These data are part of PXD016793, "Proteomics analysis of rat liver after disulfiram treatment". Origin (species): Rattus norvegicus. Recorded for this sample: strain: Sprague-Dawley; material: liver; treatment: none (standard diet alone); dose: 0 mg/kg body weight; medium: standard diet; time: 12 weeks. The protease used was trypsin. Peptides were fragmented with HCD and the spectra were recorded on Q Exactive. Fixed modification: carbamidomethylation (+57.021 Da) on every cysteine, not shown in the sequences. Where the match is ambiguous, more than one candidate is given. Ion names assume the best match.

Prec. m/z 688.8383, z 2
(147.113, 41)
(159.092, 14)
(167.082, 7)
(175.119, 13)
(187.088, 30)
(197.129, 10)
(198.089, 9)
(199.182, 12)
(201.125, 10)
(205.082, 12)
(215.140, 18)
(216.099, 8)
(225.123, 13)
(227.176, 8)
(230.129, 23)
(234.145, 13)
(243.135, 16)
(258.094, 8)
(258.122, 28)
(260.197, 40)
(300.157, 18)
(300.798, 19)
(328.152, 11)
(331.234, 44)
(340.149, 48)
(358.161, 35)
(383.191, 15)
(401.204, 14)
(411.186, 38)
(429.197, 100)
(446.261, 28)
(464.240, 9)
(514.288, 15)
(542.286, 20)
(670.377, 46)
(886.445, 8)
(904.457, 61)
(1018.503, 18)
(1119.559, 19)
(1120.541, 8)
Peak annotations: y1 +K 147.113 | y2 +S 234.145 | y4 +TE 464.240 | y8 904.457 | y9 +N 1018.503 | y10 +T 1119.559 | b2 +AW 258.122 | y8-H2O 886.445 | a2 230.129 | PET internal 328.152 | PETLT internal 542.286 | W immonium 159.092
Possible peptides: {"AWTNPETLTESK": "99%"}
Formula: C60H93N15O22
Monoisotopic mass: 1375.6620 Da
Mass error: +0.1 ppm
Share of listed intensity explained: 29%
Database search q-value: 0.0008
Organism: Rattus norvegicus
Measured neutral mass: 1375.662 Da